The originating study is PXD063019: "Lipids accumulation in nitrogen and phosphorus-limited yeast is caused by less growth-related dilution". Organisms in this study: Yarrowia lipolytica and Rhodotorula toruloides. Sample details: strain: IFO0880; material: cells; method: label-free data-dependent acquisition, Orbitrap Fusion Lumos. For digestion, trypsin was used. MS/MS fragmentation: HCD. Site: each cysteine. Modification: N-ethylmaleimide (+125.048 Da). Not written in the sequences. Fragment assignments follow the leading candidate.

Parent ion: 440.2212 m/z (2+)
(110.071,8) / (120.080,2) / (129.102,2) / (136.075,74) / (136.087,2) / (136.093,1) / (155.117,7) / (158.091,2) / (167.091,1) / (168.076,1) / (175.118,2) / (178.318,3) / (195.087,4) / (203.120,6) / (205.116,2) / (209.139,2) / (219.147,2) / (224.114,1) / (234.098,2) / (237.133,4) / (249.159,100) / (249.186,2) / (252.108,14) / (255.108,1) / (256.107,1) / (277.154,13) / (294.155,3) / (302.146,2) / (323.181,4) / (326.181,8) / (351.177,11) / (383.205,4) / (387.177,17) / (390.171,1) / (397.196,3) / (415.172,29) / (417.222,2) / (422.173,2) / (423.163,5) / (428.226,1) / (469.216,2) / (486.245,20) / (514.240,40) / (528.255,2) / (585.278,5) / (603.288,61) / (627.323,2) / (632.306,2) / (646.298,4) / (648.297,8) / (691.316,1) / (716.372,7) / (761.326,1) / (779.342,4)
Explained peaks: imm(H) at 110.071 | imm(Y) at 136.075 | int. GH-CO at 167.091 | int. GH at 195.087 | int. HV-CO at 209.139 | int. HV at 237.133 | a2+ at 249.159 | int. GGH at 252.108 | b2+ at 277.154 | int. GHV at 294.155 | y6++ at 302.146 | y3+ at 326.181 | int. GGHV at 351.177 | y4+ at 383.205 | int. YGGH at 415.172 | y6+ at 603.288 | b6+ at 691.316 | y7+ at 716.372
Rank 1: YIYGGHVA [0.95]
PTMs: none
Calculated mass: 878.4287 Da
Error: -0.9 ppm
Matched intensity: 68%
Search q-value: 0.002
Order taken from the database: Y3-G4, V7-A8